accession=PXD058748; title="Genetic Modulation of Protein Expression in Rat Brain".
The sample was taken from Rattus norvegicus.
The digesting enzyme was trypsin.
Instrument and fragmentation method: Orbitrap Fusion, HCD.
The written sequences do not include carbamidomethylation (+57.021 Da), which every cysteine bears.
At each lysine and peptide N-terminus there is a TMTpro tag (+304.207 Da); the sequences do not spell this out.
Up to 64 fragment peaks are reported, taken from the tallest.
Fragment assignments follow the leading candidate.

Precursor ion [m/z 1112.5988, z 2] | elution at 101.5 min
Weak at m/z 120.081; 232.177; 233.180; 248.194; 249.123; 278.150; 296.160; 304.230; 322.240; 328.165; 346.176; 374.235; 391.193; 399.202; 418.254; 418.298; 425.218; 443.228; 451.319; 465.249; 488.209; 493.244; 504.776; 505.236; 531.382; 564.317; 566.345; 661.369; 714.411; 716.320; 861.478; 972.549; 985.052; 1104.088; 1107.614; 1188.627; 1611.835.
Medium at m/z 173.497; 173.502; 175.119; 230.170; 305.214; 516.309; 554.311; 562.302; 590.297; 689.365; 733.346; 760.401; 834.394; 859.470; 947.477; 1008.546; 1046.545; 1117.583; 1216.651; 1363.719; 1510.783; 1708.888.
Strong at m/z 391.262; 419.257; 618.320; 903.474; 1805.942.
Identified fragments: 419.257 (b1), 618.320 (y5), 391.262 (a1), 1805.942 (y16), 903.474 (y16(2+)), 1117.583 (y10), 175.119 (y1), 947.477 (y8), 305.214 (whole tag), 516.309 (b2), 1216.651 (y11), 1708.888 (y15), 689.365 (int(PPTFFV)), 1046.545 (y9), 1363.719 (y12), 834.394 (y7), 590.297 (int(PPTFF)), 733.346 (y6), 1008.546 (b6), 1510.783 (y13), 505.236 (y4), 443.228 (int(PPTF)), 488.209 (y4-NH3), 296.160 (int(PPT)), 465.249 (int(FFVA)), 861.478 (b5), 1611.835 (y14), 1104.088 (parent-NH3(2+)), 120.081 (imm(F)), 1107.614 (b7), 493.244 (int(PTFF)), 391.193 (y3), 328.165 (int(PTF-H2O)), 714.411 (b4), 346.176 (int(PTF)), 278.150 (int(PPT-H2O)), 716.320 (y6-NH3), 249.123 (int(TF))
Peptide matches:
* NPPTFFVAVLTDINSER - 99%
Elemental formula: C95[13C]7H159N23[15N]2O30 | Calculated mass: 2223.1860 Da | Intensity explained: 80% | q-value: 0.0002 | Source protein: SET binding factor 1 (Sbf1, M0RAP5) | Location: 61-77 | Measured neutral mass: 2223.183 Da | Stretches of unproven order: S15-E16